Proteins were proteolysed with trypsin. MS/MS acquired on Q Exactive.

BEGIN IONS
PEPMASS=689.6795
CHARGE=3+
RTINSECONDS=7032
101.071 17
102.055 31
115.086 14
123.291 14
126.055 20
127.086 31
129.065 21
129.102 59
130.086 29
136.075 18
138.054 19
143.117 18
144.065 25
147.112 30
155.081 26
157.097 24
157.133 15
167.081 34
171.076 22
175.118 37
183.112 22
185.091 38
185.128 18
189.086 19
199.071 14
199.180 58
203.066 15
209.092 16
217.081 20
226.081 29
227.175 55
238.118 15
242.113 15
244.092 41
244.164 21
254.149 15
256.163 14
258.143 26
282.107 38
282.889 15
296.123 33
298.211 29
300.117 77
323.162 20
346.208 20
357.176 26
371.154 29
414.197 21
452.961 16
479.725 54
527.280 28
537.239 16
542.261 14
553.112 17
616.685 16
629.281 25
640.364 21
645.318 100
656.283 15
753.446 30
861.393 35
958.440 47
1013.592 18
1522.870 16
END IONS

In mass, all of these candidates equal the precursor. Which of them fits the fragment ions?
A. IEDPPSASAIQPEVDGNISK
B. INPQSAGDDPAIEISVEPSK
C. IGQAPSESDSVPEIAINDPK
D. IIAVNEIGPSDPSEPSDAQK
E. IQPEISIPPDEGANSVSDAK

D.

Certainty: almost certain
Annotation: 645.318 (y6), 300.117 (int. PSD), 129.102 (y1-H2O), 199.180 (a2), 227.175 (b2), 479.725 (y9(2+)), 958.440 (y9), 282.107 (int. PSD-H2O), 861.393 (y8), 102.055 (immonium E), 753.446 (b7), 147.112 (y1), 298.211 (b3), 130.086 (y1-NH3), 371.154 (int. PSDA), 357.176 (int. NEI), 258.143 (y2-NH3), 629.281 (y12(2+)), 414.197 (int. AVNE), 640.364 (b6), 323.162 (y6(2+)), 346.208 (y3), 101.071 (immonium Q), 537.239 (y10(2+)), 242.113 (int. GPS)